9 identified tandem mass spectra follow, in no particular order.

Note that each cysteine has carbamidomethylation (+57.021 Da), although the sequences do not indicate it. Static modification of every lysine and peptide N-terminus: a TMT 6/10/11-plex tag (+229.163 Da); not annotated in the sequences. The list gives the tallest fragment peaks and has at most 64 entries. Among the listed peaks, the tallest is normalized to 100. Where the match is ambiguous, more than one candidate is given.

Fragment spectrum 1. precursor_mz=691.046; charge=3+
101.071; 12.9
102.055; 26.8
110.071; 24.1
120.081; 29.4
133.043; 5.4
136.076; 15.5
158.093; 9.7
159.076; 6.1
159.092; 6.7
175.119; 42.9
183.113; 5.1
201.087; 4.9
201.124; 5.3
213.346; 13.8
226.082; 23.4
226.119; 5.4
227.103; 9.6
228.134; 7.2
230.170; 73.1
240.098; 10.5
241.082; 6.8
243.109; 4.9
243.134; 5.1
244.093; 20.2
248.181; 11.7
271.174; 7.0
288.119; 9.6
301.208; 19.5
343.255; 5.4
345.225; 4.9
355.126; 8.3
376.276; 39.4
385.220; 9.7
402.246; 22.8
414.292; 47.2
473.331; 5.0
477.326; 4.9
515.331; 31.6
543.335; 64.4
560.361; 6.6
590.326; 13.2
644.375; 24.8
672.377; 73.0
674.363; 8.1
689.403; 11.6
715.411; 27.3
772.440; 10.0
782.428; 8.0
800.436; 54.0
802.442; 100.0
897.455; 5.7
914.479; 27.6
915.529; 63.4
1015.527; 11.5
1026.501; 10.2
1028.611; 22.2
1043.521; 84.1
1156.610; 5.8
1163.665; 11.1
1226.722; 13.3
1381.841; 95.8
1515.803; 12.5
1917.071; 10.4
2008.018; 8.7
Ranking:
1. ALEEQNELLSAELGGLR	99%
Monoisotopic mass: 2070.1160 Da | Protein's organism: Homo sapiens | Observed mass: 2070.116 Da
Ions assigned: 101.071 [immonium Q], 102.055 [immonium E], 158.093 [y1-NH3], 159.076 [internal SA], 175.119 [y1], 183.113 [internal LS-H2O], 201.087 [internal AE], 201.124 [internal LS], 226.082 [internal NE-H2O], 228.134 [internal LGG], 230.170 [intact tag], 243.109 [internal QN], 243.134 [internal LE], 244.093 [internal NE], 271.174 [y2-NH3], 288.119 [internal SAE], 301.208 [b1], 345.225 [y3], 385.220 [y4-NH3], 402.246 [y4], 414.292 [b2], 515.331 [y5], 543.335 [b3], 644.375 [y6], 672.377 [b4], 715.411 [y7], 772.440 [a5], 782.428 [b5-H2O], 800.436 [b5], 802.442 [y8], 897.455 [b6-NH3], 914.479 [b6], 915.529 [y9], 1015.527 [a7], 1026.501 [b7-NH3], 1028.611 [y10], 1043.521 [b7], 1156.610 [b8]

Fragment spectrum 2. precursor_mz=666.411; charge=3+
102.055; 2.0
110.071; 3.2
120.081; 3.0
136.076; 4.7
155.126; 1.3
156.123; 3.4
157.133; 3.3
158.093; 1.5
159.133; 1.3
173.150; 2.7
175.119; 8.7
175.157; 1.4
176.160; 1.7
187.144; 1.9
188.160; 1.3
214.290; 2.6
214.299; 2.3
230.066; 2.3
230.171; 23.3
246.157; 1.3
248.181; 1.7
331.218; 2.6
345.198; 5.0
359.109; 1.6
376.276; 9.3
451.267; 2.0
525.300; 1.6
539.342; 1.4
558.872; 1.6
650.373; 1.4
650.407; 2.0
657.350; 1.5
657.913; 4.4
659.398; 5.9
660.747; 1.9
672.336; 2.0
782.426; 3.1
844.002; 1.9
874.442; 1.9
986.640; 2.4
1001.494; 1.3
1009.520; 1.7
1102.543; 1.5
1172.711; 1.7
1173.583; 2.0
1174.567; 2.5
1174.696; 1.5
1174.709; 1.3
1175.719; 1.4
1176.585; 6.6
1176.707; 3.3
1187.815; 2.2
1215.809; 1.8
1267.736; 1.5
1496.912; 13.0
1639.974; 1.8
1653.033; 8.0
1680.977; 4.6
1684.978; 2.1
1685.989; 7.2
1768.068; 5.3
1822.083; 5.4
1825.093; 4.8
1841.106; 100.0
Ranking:
1. DGKKVDQYK	90%
Monoisotopic mass: 1996.2129 Da | Protein's organism: Homo sapiens | Observed mass: 1996.211 Da
Ions assigned: 136.076 [immonium Y], 230.171 [intact tag], 345.198 [b1], 376.276 [y1], 539.342 [y2], 558.872 [b4^2+], 650.373 [y3-NH3], 782.426 [y4], 1187.815 [a5], 1215.809 [b5], 1653.033 [y8]

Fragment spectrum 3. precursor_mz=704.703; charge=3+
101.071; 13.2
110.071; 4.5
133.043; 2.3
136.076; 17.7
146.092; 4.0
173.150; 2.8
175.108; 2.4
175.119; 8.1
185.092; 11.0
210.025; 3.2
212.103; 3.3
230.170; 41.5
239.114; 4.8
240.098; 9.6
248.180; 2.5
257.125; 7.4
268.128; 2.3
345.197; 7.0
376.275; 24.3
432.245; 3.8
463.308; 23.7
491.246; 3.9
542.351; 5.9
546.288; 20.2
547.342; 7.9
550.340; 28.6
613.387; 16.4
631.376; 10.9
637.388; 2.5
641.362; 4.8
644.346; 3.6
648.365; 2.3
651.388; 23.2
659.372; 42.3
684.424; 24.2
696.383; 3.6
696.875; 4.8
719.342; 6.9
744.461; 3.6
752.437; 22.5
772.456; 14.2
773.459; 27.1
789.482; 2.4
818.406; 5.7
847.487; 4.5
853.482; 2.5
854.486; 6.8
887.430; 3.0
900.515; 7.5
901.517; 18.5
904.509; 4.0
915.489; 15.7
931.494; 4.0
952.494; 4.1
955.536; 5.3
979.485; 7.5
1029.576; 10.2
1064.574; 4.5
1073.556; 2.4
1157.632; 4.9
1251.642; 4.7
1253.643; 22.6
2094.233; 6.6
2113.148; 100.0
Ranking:
1. ALQAAYGASAPSM(+15.99)TSATLR	90%
Monoisotopic mass: 2111.0884 Da | Protein's organism: Homo sapiens | Observed mass: 2111.087 Da
Ions assigned: 101.071 [immonium Q], 136.076 [immonium Y], 175.119 [y1], 230.170 [intact tag], 542.351 [b3], 613.387 [b4], 648.365 [y6], 684.424 [b5], 847.487 [b6], 904.509 [b7], 915.489 [y9-CH4SO], 979.485 [y9], 1073.556 [y11-CH4SO]

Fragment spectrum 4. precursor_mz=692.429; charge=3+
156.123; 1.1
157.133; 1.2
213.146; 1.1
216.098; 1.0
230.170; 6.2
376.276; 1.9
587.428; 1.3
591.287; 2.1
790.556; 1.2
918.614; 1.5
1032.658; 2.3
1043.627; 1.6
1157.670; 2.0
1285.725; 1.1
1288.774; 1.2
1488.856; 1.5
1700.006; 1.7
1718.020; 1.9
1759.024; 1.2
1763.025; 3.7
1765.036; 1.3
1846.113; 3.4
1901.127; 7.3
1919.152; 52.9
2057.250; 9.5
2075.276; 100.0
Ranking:
1. KAEGAQNQGKK	90%
Monoisotopic mass: 2074.2670 Da | Protein's organism: Homo sapiens | Observed mass: 2074.265 Da
Ions assigned: 230.170 [intact tag], 376.276 [y1], 587.428 [b1], 790.556 [y3], 918.614 [y4], 1032.658 [y5], 1043.627 [b6], 1157.670 [b7], 1285.725 [b8], 1288.774 [y8], 1488.856 [y10], 1700.006 [b10], 2075.276 [parent]

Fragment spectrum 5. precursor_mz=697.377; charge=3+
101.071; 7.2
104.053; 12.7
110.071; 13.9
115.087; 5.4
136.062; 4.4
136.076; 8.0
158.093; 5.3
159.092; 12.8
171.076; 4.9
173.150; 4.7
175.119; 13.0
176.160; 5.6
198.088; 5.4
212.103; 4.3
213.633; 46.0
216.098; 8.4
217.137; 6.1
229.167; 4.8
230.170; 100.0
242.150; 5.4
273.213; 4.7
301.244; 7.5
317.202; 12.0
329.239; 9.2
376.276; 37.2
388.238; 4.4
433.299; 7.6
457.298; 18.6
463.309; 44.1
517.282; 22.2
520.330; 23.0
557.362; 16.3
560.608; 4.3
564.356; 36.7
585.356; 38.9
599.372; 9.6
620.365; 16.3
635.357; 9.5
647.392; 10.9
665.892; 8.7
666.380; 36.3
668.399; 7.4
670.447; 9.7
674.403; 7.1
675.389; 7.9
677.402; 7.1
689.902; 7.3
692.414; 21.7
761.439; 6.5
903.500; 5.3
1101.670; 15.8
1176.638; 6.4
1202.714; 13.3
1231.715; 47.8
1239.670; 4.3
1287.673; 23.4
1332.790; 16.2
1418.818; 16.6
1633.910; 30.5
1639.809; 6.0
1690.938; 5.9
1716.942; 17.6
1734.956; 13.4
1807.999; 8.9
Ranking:
1. SRFHSPSTTWSPNK	90%
Monoisotopic mass: 2089.1111 Da | Protein's organism: Homo sapiens | Observed mass: 2089.109 Da
Ions assigned: 110.071 [immonium H], 159.092 [immonium W], 230.170 [intact tag], 317.202 [b1], 376.276 [y1], 620.365 [b3], 674.403 [y4]

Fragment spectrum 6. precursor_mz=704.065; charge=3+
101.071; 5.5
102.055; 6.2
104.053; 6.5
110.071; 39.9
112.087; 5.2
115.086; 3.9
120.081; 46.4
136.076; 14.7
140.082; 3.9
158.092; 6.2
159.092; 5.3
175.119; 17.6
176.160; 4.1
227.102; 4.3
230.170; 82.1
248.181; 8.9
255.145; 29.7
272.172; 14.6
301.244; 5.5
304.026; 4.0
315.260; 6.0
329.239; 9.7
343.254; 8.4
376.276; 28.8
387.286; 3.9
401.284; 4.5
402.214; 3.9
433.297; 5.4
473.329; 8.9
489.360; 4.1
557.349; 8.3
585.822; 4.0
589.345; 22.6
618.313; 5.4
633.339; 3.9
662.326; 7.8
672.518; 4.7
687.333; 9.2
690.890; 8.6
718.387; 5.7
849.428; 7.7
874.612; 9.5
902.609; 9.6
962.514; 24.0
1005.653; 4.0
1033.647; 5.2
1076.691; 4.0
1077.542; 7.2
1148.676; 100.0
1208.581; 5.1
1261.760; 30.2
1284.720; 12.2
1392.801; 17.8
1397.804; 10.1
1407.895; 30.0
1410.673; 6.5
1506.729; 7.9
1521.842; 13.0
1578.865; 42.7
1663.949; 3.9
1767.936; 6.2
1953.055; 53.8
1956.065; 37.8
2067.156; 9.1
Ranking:
1. LKTTMDLMEGLFPR	99%
Monoisotopic mass: 2109.1732 Da | Protein's organism: Homo sapiens | Observed mass: 2109.173 Da
Ions assigned: 102.055 [immonium E], 104.053 [immonium M], 112.087 [immonium R-NH3], 120.081 [immonium F], 158.092 [y1-NH3], 175.119 [y1], 230.170 [intact tag], 255.145 [y2-NH3], 272.172 [y2], 315.260 [a1], 343.254 [b1], 401.284 [b3^2+], 402.214 [y3-NH3], 589.345 [y5], 672.518 [a2], 718.387 [y6], 849.428 [y7], 874.612 [a4], 902.609 [b4], 962.514 [y8], 1005.653 [a5], 1033.647 [b5], 1077.542 [y9], 1148.676 [b6], 1208.581 [y10], 1261.760 [b7], 1392.801 [b8], 1410.673 [y12], 1521.842 [b9], 1578.865 [b10], 1767.936 [y13]

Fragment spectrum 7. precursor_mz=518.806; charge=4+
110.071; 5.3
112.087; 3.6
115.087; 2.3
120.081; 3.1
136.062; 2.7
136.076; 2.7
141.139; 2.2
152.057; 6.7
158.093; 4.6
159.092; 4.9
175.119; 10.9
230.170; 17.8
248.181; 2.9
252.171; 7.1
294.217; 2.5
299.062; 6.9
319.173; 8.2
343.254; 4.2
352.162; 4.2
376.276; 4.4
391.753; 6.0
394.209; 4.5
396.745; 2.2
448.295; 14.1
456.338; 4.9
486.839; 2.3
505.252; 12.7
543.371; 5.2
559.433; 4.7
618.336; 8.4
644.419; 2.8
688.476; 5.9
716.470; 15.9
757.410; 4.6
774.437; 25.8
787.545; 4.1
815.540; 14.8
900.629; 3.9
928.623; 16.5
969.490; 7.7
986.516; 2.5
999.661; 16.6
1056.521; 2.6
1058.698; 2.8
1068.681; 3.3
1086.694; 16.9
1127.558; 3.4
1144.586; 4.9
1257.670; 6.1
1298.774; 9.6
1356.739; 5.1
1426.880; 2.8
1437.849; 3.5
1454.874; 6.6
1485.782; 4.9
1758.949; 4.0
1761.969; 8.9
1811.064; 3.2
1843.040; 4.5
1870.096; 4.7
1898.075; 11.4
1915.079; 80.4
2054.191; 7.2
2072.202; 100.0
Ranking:
1. KEVLASPDRLWGSR	99%
Monoisotopic mass: 2071.1944 Da | Protein's organism: Homo sapiens | Observed mass: 2071.195 Da
Ions assigned: 112.087 [immonium R-NH3], 158.093 [y1-NH3], 159.092 [immonium W], 175.119 [y1], 230.170 [intact tag], 294.217 [b1^2+], 319.173 [y3], 505.252 [y4], 559.433 [a1], 618.336 [y5], 688.476 [a2], 716.470 [b2], 757.410 [y6-NH3], 774.437 [y6], 787.545 [a3], 815.540 [b3], 900.629 [a4], 928.623 [b4], 969.490 [y8-NH3], 986.516 [y8], 999.661 [b5], 1056.521 [y9-NH3], 1058.698 [a6], 1068.681 [b6-H2O], 1086.694 [b6], 1127.558 [y10-NH3], 1144.586 [y10], 1257.670 [y11], 1298.774 [b8], 1356.739 [y12], 1426.880 [a9], 1437.849 [b9-NH3], 1454.874 [b9], 1485.782 [y13], 1811.064 [b12], 1870.096 [a13], 1898.075 [b13], 2072.202 [parent]

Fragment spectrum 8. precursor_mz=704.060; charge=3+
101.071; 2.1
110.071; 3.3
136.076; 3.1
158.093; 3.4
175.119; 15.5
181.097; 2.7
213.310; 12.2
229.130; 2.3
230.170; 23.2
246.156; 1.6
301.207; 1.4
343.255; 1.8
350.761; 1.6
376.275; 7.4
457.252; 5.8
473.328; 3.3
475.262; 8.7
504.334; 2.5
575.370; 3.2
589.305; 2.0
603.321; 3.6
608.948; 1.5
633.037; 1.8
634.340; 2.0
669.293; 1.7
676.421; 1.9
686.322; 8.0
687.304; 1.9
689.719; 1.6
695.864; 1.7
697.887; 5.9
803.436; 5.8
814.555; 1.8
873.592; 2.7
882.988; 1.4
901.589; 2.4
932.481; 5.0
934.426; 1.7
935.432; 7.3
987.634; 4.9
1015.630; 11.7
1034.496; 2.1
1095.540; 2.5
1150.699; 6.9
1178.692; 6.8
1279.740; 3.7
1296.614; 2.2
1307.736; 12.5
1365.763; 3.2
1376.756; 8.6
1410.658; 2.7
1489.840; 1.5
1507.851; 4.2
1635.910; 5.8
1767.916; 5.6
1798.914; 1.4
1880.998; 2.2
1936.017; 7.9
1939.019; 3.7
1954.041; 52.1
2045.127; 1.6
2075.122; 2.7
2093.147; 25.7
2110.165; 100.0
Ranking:
1. LKNSNYESIQQTAR	99%
Monoisotopic mass: 2109.1584 Da | Protein's organism: Homo sapiens | Observed mass: 2109.158 Da
Ions assigned: 101.071 [immonium Q], 136.076 [immonium Y], 158.093 [y1-NH3], 175.119 [y1], 229.130 [y2-NH3], 230.170 [intact tag], 246.156 [y2], 343.255 [b1], 350.761 [b2^2+], 457.252 [y4-H2O], 475.262 [y4], 603.321 [y5], 697.887 [b8^2+], 803.436 [y7], 814.555 [b3], 873.592 [a4], 901.589 [b4], 932.481 [y8], 987.634 [a5], 1015.630 [b5], 1095.540 [y9], 1150.699 [a6], 1178.692 [b6], 1279.740 [a7], 1296.614 [y11], 1307.736 [b7], 1376.756 [b8-H2O], 1410.658 [y12], 1489.840 [b9-H2O], 1507.851 [b9], 1635.910 [b10], 1767.916 [y13], 2110.165 [parent]

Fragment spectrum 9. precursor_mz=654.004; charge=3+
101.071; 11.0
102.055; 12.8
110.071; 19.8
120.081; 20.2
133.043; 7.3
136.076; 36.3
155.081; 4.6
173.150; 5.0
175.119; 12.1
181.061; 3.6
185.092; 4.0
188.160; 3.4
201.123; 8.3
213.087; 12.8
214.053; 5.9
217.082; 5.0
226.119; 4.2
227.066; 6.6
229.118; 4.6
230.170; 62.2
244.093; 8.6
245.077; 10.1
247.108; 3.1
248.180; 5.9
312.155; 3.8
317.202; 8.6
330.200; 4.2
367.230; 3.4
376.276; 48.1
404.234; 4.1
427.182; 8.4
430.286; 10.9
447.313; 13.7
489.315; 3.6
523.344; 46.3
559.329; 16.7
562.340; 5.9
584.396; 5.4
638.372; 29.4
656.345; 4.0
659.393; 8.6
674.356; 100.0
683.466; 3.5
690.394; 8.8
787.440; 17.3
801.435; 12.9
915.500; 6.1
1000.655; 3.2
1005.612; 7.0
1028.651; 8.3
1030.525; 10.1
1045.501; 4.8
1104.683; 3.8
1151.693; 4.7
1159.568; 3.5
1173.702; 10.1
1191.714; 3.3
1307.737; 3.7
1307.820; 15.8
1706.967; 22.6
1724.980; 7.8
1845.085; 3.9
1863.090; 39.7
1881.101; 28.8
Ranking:
1. SLEDLQDEYDFK	99%
Monoisotopic mass: 1958.9879 Da | Protein's organism: Homo sapiens | Observed mass: 1958.990 Da
Ions assigned: 101.071 [immonium Q], 102.055 [immonium E], 120.081 [immonium F], 136.076 [immonium Y], 201.123 [internal DL-CO], 217.082 [internal ED-CO], 227.066 [internal ED-H2O], 229.118 [internal DL], 230.170 [intact tag], 244.093 [internal QD], 245.077 [internal ED], 317.202 [b1], 376.276 [y1], 430.286 [b2], 523.344 [y2], 559.329 [b3], 638.372 [y3], 656.345 [b4-H2O], 674.356 [b4], 787.440 [b5], 801.435 [y4], 915.500 [b6], 1030.525 [b7], 1045.501 [y6], 1159.568 [b8]

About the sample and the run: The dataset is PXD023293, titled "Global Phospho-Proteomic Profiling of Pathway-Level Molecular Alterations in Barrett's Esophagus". Species sampled: Homo sapiens. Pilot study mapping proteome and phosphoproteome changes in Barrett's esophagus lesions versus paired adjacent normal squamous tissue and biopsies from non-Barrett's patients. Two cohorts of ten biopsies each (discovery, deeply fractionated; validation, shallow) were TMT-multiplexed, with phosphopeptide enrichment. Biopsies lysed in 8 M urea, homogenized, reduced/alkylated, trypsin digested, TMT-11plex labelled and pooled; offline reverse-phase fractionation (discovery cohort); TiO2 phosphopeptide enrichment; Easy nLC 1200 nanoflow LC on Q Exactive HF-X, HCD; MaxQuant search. Digestion of the proteins employed trypsin. Measurements were performed with Q Exactive HF-X as the instrument. Fragment peaks have been charge-reduced to 1+ wherever their charge could be determined.